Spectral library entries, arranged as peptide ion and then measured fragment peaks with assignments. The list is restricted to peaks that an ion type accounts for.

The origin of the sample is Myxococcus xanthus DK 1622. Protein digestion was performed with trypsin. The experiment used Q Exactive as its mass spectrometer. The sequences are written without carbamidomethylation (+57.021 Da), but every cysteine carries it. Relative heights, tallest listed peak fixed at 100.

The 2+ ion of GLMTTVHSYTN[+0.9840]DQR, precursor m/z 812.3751
143.118 [13%] a2
171.112 [9%] b2
175.119 [15%] y1
205.101 [2%] int MT-CO
215.085 [2%] int MT-H2O
225.099 [3%] int HS
233.095 [6%] int MT
237.133 [3%] int VH
285.166 [2%] y2-H2O
286.151 [3%] y2-NH3
302.154 [8%] b3
303.178 [100%] y2
385.191 [5%] b4-H2O
403.203 [2%] b4
418.204 [12%] y3
486.240 [12%] b5-H2O
502.212 [3%] y8-H2O++
511.221 [14%] y8++
533.232 [2%] y4
560.756 [2%] y9++
585.306 [8%] b6-H2O
611.279 [5%] y10++
634.281 [8%] y5
661.804 [3%] y11++
712.378 [3%] a7
718.314 [2%] y12-H2O++
727.315 [2%] y12++
740.374 [8%] b7
797.341 [14%] y6
803.372 [7%] parent-H2O++
827.411 [5%] b8
884.375 [47%] y7
972.457 [2%] b9-H2O
1003.428 [3%] y8-H2O
1021.434 [63%] y8
1120.501 [20%] y9
1206.551 [2%] b11
1221.545 [13%] y10
1304.593 [2%] y11-H2O
1321.577 [10%] b12
1322.597 [16%] y11
Confidence in the match: 99%